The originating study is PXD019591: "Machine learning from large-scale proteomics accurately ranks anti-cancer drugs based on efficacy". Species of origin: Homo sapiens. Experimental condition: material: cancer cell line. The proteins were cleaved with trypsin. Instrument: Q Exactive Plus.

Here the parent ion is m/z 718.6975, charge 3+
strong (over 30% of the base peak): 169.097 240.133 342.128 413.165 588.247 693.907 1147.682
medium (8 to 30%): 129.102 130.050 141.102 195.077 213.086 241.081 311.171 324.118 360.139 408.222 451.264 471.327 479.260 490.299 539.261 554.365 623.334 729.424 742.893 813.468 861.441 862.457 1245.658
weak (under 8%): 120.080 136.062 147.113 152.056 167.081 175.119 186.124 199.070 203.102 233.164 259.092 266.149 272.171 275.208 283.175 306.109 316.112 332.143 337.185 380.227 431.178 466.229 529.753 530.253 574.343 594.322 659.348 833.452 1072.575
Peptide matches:
1. [+42.0106]-SETAPAAPAAPAPAEKT[+79.9663]PVKK (prob. 99%)
Protein: Histone H1.4 (H1-4, P10412); Residues: 2-22; Protein's organism: Homo sapiens; Measured neutral mass: 2153.071 Da
Fragment annotation:
mz,ion
129.102,y1-H2O
130.050,b1
141.102,int AP-CO
147.113,y1
169.097,int AP
240.133,int APA
241.081,b2-H2O
259.092,b2
266.149,int PAP
275.208,y2
311.171,int APAA
332.143,a3
337.185,int PAAP
342.128,b3-H2O
360.139,b3
408.222,int PAAPA
413.165,b4-H2O
431.178,b4
466.229,int PAPAE
471.327,y4
479.260,int PAAPAA
490.299,y9-H3PO4++
554.365,y5-H3PO4
574.343,y11-H3PO4++
594.322,int PAPAEK
623.334,y11++
693.907,y14-H3PO4++
729.424,y15-H3PO4++
742.893,y14++
813.468,y17-H3PO4++
862.457,y17++
1147.682,y11-H3PO4
1245.658,y11